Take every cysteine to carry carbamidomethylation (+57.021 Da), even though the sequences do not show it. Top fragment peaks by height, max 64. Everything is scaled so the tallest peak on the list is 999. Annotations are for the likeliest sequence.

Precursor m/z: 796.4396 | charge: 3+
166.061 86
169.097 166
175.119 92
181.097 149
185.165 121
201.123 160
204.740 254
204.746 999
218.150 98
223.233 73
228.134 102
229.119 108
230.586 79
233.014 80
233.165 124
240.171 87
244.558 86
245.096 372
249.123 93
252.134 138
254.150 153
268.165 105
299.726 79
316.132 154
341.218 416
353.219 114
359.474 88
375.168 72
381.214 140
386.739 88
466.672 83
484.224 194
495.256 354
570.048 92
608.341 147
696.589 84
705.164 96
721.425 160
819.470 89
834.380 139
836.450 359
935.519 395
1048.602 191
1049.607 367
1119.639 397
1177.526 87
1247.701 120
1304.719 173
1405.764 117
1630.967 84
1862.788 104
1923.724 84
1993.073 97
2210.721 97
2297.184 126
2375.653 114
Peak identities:
181.097 b2-CH4SO
201.123 y2-NH3
218.150 y2
245.096 b2
252.134 b3-CH4SO
254.150 int. PGV
316.132 b3
341.218 int. LLN
353.219 int. PGVV
381.214 y3
484.224 b5-H2O
495.256 y4
608.341 y5
721.425 y6
819.470 b9-CH4SO
836.450 y7
935.519 y8
1048.602 y9
1119.639 y10
1247.701 y11
1304.719 y12
1405.764 y13
Proposed peptides:
- M(ox)PASVKPGVVTGQALVDLLNYAK 99%
Modified residues: oxidation on M1 | Molecular formula: C107H179N27O32S | Matched intensity: 50% | Cleavages seen: 14 of 22 | Order not shown by the fragments: M1-P2, S4-V10, A22-K23

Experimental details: Proteins were cut into peptides with trypsin. Instrument | Q Exactive.